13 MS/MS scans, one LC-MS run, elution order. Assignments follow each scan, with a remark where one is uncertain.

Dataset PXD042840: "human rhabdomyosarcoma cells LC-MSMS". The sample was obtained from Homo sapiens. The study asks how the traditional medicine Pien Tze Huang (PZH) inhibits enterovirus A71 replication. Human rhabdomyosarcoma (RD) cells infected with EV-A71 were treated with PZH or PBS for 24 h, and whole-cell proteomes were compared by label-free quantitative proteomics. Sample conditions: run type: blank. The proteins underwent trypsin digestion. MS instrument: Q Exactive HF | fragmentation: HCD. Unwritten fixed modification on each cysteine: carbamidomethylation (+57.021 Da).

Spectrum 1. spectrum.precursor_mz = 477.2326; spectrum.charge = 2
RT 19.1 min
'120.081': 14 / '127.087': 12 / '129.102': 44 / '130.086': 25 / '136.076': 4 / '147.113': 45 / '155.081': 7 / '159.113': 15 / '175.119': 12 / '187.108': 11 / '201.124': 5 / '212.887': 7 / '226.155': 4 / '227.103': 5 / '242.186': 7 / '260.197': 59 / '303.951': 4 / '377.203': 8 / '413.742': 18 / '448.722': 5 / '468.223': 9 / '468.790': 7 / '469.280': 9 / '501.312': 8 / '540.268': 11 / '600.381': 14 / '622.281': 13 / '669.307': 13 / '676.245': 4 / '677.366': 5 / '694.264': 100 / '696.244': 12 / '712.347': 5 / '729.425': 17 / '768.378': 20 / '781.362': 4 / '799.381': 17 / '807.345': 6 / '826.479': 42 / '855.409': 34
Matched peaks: 147.113: y1 +K, 260.197: y2 +I, 712.347: y6, 799.381: y7 +S, 448.722: y8^2 +P, 155.081: b2 +GP, 694.264: b7, 807.345: b8 +I, 129.102: y1-18, 130.086: y1-17, 242.186: y2-18, 781.362: y7-18, 127.087: a2, 468.223: prec-18^2, 159.113: internal SV-28, 187.108: internal SV
Plausible peptides:
* GPSSVEDIK with a sodium ion in place of a proton (+21.982 Da) (unlocalised), probability 90%

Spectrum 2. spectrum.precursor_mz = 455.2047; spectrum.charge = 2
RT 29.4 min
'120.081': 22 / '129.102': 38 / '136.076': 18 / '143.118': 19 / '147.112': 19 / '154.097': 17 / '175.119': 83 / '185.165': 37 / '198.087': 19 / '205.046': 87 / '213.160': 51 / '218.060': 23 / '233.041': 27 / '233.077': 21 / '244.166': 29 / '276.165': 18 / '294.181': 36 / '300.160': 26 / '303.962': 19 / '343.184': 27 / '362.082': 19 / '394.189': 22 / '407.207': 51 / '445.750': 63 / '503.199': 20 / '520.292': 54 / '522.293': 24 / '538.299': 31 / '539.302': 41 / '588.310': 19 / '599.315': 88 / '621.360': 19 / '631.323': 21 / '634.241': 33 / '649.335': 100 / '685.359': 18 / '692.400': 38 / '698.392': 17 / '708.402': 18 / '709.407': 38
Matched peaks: 175.119: y1 +R, 276.165: y2 +T, 407.207: y3 +M, 520.292: y4 +I, 631.323: y5 +E[-18.0106], 503.199: b4, 634.241: b5 +M
Plausible peptides:
* M[+15.9949]ME[-18.0106]IMTR, probability 35%
* MM[+15.9949]E[-18.0106]IMTR, probability 10%
* something unlisted, probability 55%
Same sequence; the site is what is uncertain.

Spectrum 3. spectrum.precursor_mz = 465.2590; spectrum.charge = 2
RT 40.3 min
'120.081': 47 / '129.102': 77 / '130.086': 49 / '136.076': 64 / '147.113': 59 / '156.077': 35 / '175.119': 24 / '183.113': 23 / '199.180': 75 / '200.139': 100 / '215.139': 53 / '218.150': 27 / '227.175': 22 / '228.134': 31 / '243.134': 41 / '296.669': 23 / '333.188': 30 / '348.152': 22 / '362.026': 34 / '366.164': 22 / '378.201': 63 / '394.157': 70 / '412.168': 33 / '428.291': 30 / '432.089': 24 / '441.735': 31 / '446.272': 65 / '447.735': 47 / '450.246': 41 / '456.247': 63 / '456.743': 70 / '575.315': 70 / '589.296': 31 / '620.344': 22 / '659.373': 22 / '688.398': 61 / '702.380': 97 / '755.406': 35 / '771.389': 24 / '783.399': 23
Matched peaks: 147.113: y1 +K, 589.296: y4 +E[+21.9819]KY, 702.380: y5 +L, 228.134: b2 +NL, 620.344: b5 +LE[+21.9819]K, 783.399: b6 +Y, 129.102: y1-18, 130.086: y1-17, 200.139: a2, 755.406: a6, 456.247: prec-18^2, 456.743: prec-17^2, 378.201: internal LLE[+21.9819], 136.076: immonium Y
Plausible peptides:
* NLLEKYK + a sodium ion in place of a proton (+21.982 Da) (site open), probability 90%

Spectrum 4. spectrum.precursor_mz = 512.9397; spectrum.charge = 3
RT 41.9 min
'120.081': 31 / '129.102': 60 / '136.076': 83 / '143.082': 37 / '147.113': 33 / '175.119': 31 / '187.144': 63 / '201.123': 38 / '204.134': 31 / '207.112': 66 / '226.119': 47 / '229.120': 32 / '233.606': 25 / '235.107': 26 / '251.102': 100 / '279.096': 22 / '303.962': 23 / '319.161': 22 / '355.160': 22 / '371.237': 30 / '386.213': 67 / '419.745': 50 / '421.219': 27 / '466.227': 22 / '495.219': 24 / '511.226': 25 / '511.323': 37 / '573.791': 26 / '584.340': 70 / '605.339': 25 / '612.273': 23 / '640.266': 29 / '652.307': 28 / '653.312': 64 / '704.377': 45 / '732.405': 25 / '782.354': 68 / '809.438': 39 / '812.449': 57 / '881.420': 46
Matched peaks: 175.119: y1 +R, 386.213: y3 +PN, 612.273: y5 +EN[-17.0265], 584.340: b6, 812.449: b8 +ID, 233.606: y4-17^2
Plausible peptides:
* KGVEGLIDIEN[-17.0265]PNR, probability 40%
* something unlisted, probability 60%

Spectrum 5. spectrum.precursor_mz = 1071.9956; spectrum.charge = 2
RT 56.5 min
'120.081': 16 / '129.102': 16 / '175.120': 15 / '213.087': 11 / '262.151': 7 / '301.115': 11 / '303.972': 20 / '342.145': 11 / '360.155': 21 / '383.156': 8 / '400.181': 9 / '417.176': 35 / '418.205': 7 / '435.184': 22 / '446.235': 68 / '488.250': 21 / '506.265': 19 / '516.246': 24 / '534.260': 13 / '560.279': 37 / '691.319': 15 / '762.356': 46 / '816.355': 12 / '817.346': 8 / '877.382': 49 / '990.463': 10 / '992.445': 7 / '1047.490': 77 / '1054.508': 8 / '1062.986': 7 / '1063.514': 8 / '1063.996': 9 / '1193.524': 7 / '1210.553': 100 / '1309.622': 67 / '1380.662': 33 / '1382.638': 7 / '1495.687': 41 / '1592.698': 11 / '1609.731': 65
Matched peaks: 175.120: y1 +R, 262.151: y2 +S, 446.235: y4 +PS, 560.279: y5 +N, 691.319: y6 +M, 762.356: y7 +A, 877.382: y8 +D, 990.463: y9 +I, 1047.490: y10 +G, 1210.553: y11 +Y, 1309.622: y12 +V, 1380.662: y13 +A, 1495.687: y14 +N[+0.9840], 1609.731: y15 +N, 435.184: b4, 534.260: b5 +V, 1193.524: y11-17, 1592.698: y15-17, 213.087: b2-18, 360.155: b3-18, 417.176: b4-18, 516.246: b5-18, 816.355: b8-18, 506.265: a5, 1062.986: prec-18^2, 301.115: internal NN[+0.9840]A, 400.181: internal VNN[+0.9840]A, 120.081: immonium F
Plausible peptides:
* ETFGVNN[+0.9840]AVYGIDAMNPSSR, probability 95%

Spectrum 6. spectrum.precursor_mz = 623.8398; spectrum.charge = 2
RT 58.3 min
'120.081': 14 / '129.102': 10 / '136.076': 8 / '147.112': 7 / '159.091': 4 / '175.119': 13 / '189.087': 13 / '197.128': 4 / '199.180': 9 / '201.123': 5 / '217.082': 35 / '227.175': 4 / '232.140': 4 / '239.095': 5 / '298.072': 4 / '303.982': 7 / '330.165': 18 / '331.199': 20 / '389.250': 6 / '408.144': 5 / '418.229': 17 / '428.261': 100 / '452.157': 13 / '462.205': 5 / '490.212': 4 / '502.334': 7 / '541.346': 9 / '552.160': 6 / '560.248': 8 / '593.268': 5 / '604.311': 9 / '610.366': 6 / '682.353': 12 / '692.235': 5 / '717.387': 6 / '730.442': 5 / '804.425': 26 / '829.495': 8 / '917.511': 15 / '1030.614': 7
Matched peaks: 147.112: y1 +K, 604.311: y5, 717.387: y6 +I, 804.425: y7 +S, 917.511: y8 +I, 217.082: b2 +SE, 330.165: b3 +L, 129.102: y1-18, 201.123: y2-17, 189.087: a2, 120.081: immonium F
Plausible peptides:
* SELISIFQE[-18.0106]AK, probability 85%
* something unlisted, probability 15%

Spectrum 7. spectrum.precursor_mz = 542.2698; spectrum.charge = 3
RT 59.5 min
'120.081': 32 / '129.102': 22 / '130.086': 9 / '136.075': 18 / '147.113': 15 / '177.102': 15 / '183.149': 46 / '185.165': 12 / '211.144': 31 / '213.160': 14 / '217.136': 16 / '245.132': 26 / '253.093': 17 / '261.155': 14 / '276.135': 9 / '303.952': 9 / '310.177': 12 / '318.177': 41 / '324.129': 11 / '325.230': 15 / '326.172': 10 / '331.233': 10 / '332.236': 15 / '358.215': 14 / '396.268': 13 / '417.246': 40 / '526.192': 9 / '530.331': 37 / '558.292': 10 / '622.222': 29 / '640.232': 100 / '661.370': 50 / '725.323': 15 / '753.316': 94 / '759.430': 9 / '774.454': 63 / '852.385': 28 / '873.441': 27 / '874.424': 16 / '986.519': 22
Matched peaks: none
Plausible peptides: not identified

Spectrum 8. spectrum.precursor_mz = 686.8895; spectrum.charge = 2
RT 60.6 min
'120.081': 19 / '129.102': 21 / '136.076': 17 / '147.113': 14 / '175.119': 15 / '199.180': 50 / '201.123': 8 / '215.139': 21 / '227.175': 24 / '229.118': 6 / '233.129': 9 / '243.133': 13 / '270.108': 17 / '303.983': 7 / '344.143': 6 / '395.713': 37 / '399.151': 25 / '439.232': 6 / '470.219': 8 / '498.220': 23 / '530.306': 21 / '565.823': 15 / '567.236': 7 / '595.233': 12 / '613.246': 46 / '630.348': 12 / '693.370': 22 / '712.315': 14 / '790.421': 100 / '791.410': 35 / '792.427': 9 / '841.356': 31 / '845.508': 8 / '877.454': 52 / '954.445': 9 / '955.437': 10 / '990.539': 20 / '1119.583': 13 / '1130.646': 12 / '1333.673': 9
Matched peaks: 147.113: y1 +K, 1130.646: y11, 565.823: y11^2, 630.348: y12^2 +E, 243.133: b2 +IE, 129.102: y1-18, 215.139: a2
Plausible peptides:
* IEGEGSVLQ[+0.9840]AKLK, probability 50%
* something unlisted, probability 50%

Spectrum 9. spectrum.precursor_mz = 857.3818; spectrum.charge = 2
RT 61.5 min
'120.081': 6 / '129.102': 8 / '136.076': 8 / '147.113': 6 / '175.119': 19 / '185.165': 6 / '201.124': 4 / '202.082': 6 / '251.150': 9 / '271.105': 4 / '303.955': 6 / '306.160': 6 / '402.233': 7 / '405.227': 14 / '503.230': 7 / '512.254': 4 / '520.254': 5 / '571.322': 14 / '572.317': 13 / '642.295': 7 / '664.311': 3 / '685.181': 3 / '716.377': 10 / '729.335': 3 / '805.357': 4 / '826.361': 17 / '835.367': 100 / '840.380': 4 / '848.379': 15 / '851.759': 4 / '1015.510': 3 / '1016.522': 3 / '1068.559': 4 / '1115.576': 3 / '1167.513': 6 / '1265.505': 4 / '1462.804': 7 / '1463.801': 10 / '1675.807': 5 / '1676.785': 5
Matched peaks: 175.119: y1 +R, 306.160: y2 +M, 405.227: y3 +V, 520.254: y4 +D, 716.377: y6 +PV, 685.181: b6, 503.230: y4-17, 848.379: prec-18^2
Plausible peptides:
* GAEEMETVIPVDVMR with a calcium ion in place of two protons (+37.947 Da) (unlocalised), probability 40%
* something unlisted, probability 60%

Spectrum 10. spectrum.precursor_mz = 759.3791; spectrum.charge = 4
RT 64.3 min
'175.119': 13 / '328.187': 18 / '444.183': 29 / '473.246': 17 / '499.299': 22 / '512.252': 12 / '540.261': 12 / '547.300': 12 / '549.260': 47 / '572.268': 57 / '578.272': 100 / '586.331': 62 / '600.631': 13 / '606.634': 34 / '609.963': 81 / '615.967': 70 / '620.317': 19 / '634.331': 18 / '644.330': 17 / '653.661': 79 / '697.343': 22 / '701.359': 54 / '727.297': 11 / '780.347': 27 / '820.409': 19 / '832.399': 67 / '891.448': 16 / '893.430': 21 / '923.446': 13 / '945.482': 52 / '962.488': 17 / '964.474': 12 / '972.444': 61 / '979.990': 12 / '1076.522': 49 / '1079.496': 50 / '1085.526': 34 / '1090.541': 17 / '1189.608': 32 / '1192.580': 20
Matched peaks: 175.119: y1 +R, 499.299: y4 +PLN, 586.331: y5 +S, 701.359: y6 +D, 832.399: y7 +M, 945.482: y8 +L, 473.246: y8^2, 1076.522: y9 +M, 1189.608: y10 +L, 444.183: b4, 727.297: b7 +PGE, 549.260: b15^3, 578.272: b16^3 +S, 923.446: b17^2 +L, 615.967: b17^3, 979.990: b18^2 +L, 653.661: b18^3, 697.343: b19^3 +M
Plausible peptides:
* N[+0.9840]GRDPGEARPDITHQSLLMLMDSPLNR, probability 85%
* something unlisted, probability 15%

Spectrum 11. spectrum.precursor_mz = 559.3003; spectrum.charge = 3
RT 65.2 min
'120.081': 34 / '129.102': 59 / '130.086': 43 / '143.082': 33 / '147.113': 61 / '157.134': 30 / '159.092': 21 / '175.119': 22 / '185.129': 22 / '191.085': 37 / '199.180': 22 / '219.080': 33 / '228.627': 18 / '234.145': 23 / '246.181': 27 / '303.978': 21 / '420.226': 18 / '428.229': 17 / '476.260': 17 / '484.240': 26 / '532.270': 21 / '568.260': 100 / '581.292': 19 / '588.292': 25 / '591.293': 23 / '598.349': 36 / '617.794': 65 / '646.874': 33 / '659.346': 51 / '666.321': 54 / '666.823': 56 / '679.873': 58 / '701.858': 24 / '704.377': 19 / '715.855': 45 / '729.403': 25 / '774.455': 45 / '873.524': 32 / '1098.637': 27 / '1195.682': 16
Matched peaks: 147.113: y1 +K, 246.181: y2 +V, 679.873: y12^2, 729.403: y13^2 +V, 219.080: b2 +SM, 129.102: y1-18, 130.086: y1-17, 191.085: a2
Plausible peptides:
* SMVPVQVQLDVPVVK, carrying a calcium ion in place of two protons (+37.947 Da) at an undetermined site, probability 40%
* something unlisted, probability 60%

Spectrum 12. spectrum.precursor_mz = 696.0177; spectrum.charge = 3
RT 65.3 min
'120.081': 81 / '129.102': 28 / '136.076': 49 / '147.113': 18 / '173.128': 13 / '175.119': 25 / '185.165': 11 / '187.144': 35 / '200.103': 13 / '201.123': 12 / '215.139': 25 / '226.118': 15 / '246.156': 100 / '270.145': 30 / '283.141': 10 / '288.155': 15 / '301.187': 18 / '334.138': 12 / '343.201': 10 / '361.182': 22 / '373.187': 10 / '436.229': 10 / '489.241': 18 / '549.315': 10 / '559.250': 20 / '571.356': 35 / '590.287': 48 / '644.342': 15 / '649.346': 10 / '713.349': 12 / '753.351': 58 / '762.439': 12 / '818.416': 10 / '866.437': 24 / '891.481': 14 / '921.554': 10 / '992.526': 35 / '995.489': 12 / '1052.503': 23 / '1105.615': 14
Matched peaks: 175.119: y1 +R, 246.156: y2 +A, 361.182: y3 +N[+0.9840], 489.241: y4 +Q, 590.287: y5 +T, 753.351: y6 +Y, 866.437: y7 +L, 1052.503: y9 +GE, 215.139: b2 +TL, 343.201: b3 +Q, 644.342: b6-18, 187.144: a2, 200.103: internal QA, 226.118: internal PGA, 334.138: internal FGE, 373.187: internal FPGA, 559.250: internal PGAFGE, 120.081: immonium F, 136.076: immonium Y
Plausible peptides:
* TLQATFPGAFGELYTQN[+0.9840]AR, probability 99%

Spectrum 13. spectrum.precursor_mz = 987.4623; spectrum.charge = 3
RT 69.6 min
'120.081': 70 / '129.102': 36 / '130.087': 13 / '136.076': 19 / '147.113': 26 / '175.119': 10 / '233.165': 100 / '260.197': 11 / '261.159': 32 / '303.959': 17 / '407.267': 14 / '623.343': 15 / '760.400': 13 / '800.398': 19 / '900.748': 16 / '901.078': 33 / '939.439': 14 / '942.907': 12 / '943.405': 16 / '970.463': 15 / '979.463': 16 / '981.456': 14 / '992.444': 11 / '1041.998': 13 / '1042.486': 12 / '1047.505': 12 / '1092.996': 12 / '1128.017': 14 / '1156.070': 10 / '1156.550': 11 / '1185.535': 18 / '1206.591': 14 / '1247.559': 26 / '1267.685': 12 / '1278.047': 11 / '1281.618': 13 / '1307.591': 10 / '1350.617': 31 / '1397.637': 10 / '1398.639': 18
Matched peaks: 147.113: y1 +K, 260.197: y2 +L, 407.267: y3 +F, 623.343: y5 +SE, 760.400: y6 +H, 1047.505: y9 +SEA, 1281.618: y11 +SF, 942.907: y16^2, 992.444: y17^2 +V, 1128.017: y20^2 +ASI, 1185.535: y21^2 +D, 1350.617: y24^2 +SDK, 900.748: y24^3, 261.159: b2 +FI, 129.102: y1-18, 130.087: y1-17, 1398.639: b25-18^2, 233.165: a2, 981.456: prec-18^3, 120.081: immonium F, 901.078: y24^3 iso1, 943.405: y16^2 iso1
Plausible peptides:
* FISDKDASIVGFFDDSFSEAHSEFLK with a sodium ion in place of a proton (+21.982 Da) (unlocalised), probability 40%
* something unlisted, probability 60%